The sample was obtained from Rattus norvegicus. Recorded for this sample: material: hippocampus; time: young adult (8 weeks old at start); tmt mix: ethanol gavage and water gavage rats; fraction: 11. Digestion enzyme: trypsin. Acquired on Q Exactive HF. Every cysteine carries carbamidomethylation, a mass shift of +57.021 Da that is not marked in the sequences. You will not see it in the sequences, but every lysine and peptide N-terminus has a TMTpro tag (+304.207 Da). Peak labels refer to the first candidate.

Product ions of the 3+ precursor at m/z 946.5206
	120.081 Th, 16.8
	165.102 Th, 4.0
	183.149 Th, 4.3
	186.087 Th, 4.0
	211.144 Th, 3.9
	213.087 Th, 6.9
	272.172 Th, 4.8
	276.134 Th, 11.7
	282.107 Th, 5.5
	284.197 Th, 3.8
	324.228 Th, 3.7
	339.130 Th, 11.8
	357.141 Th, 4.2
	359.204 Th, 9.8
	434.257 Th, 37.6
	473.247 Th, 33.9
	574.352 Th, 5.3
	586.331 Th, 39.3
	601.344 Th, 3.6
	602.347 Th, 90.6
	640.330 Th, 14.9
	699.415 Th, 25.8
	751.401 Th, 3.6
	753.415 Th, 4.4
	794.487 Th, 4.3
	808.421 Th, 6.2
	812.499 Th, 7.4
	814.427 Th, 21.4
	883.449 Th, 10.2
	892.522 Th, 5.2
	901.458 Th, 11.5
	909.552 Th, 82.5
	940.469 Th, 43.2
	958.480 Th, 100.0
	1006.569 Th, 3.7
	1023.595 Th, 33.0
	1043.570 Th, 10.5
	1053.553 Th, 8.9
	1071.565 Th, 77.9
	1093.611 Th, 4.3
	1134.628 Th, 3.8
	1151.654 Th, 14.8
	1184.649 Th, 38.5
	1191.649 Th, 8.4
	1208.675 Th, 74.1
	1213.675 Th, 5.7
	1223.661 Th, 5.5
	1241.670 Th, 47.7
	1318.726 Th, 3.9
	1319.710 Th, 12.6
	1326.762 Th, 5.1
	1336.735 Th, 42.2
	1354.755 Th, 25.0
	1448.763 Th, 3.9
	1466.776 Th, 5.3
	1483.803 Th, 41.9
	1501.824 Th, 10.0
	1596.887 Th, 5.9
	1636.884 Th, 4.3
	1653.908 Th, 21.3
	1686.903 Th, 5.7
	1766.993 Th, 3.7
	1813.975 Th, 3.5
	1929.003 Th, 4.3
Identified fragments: {"y2": 272.172, "y3": 359.204, "y4": 473.247, "y5": 586.331, "y6": 699.415, "y7": 812.499, "y8": 909.552, "y9": 1023.595, "y10": 1151.654, "y11": 1208.675, "y12": 1336.735, "y13": 1483.803, "y14": 1596.887, "y15": 1653.908, "y16": 1766.993, "b1": 434.257, "b3": 602.347, "b5": 814.427, "b6": 901.458, "b7": 958.480, "b8": 1071.565, "b9": 1184.649, "b10": 1241.670, "b11": 1354.755, "b12": 1501.824, "b14": 1686.903, "b16": 1929.003, "y7-H2O": 794.487, "y8-NH3": 892.522, "y9-NH3": 1006.569, "y10-NH3": 1134.628, "y11-NH3": 1191.649, "y12-H2O": 1318.726, "y12-NH3": 1319.710, "y13-NH3": 1466.776, "y15-NH3": 1636.884, "b6-H2O": 883.449, "b7-H2O": 940.469, "b8-H2O": 1053.553, "b10-H2O": 1223.661, "a3": 574.352, "a8": 1043.570, "a10": 1213.675, "a11": 1326.762, "int. PL-CO": 183.149, "int. QG": 186.087, "int. PL": 211.144, "int. PD": 213.087, "int. FQ": 276.134, "int. GLL": 284.197, "int. PLL": 324.228, "int. PDSG": 357.141, "F immonium": 120.081}
Assignment: EPAPDSGLLGLFQGQNPLLLNSRP [99%]
Theoretical neutral mass: 2836.5408 Da
Error: -0.3 ppm
Intensity explained: 94%
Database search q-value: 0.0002
Protein match: RCG22622 (Isoc2a, A6KNQ0)
Protein's organism: Rattus norvegicus
Precursor neutral mass: 2836.540 Da